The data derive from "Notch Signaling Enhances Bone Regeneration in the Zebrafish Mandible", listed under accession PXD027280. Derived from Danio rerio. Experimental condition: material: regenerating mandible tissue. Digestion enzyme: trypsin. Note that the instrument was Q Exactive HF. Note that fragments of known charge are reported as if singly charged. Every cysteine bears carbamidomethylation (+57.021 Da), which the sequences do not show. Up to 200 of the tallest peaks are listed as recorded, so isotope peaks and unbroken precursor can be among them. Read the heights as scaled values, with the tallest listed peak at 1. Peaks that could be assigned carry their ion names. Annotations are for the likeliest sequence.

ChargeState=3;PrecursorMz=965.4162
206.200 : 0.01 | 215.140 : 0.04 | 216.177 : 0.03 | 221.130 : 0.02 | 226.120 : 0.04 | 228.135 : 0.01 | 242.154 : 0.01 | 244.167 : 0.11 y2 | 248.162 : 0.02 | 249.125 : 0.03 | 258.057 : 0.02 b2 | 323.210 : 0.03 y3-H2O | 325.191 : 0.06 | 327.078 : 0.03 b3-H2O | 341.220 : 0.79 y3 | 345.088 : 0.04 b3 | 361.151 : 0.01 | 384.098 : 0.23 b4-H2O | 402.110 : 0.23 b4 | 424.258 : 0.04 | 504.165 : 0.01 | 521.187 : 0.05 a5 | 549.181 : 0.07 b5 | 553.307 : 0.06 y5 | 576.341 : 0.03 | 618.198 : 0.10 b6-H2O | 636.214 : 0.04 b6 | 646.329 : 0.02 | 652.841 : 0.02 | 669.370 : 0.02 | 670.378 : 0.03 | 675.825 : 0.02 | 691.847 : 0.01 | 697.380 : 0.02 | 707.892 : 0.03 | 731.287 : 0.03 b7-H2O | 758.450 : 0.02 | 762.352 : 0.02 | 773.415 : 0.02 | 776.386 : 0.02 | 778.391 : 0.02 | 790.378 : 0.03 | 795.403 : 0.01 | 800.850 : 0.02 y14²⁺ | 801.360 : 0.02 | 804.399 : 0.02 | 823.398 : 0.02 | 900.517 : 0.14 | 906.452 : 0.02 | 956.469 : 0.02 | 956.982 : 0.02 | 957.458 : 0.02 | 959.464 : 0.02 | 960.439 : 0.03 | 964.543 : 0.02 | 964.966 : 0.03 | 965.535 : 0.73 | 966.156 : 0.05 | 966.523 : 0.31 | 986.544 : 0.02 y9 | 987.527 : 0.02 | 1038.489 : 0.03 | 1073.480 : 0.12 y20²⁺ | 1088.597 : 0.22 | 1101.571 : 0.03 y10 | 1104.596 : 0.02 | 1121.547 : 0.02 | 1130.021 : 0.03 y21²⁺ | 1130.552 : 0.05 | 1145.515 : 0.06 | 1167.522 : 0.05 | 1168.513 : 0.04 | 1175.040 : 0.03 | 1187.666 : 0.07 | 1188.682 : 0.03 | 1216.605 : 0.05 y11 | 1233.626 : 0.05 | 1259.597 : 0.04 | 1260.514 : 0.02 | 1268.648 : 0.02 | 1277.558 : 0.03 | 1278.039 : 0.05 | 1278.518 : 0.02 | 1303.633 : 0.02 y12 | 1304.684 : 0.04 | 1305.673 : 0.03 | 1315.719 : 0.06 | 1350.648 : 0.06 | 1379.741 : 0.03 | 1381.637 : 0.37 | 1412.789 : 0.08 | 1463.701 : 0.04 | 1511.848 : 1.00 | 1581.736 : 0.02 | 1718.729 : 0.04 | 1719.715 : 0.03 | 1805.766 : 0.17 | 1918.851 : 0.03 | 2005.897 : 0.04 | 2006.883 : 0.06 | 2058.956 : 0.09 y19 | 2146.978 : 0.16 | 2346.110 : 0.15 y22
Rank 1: CN[-17.0265]SGFSLSGSSNLHCSDDGTFKPDPPK (fair)
Neutral mass: 2893.227 Da